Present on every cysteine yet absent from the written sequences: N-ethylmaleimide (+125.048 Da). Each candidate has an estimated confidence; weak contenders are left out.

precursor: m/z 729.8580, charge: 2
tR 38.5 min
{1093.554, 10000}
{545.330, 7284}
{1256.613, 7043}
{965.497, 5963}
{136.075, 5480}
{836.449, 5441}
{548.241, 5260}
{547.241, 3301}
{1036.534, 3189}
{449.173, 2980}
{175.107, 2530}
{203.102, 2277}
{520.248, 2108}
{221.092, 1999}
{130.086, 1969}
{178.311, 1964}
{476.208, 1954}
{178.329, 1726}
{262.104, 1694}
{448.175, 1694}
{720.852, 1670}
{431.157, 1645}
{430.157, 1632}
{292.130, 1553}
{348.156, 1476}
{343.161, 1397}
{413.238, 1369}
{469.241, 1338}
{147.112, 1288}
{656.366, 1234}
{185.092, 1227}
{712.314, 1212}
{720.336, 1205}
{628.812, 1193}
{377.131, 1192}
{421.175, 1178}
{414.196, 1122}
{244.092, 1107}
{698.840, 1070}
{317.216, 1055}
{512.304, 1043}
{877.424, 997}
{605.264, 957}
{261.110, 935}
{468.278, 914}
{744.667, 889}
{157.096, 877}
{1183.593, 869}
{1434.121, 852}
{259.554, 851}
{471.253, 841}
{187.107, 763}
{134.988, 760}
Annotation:
147.112 y1
545.330 y5
836.449 y7
965.497 y8
1036.534 y9
1093.554 y10
1256.613 y11
628.812 y11++
203.102 b2
130.086 y1-NH3
656.366 y6-NH3
185.092 b2-H2O
348.156 b3-H2O
476.208 b5-H2O
605.264 b6-H2O
175.107 a2
720.852 prec-H2O++
221.092 int(YG)
292.130 int(YQ)
414.196 int(QPST)
421.175 int(EYQ)
136.075 imm(Y)
Ranked matches:
- TTYGAEYQPSTLK (99%)
Mods: none; Molecular formula: C65H99N15O23; Precursor error: -1.6 ppm; Intensity explained: 60%; Bonds covered: 7 of 12; Protein match: Large ribosomal subunit protein bL34m (AAT19DRAFT_13605, A0A2T0AC09); Position in protein: 94-106; Organism: Rhodotorula toruloides; Measured neutral mass: 1457.701 Da; Cleavage: one end was not made by the enzyme; Residues whose order the peaks leave open: Y7-Q8, P9-L12

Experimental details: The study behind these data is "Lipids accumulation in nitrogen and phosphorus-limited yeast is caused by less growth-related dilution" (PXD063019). Species in the dataset: Yarrowia lipolytica and Rhodotorula toruloides. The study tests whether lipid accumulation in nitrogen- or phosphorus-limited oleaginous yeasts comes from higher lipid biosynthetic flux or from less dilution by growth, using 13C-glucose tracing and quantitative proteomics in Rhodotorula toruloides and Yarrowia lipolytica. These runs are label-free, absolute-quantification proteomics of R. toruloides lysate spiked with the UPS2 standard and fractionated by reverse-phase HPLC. Sample conditions: strain: IFO0880; material: cells; method: label-free data-dependent acquisition, Orbitrap Fusion Lumos. Peptides were produced with trypsin as the protease. Fragmentation used: HCD.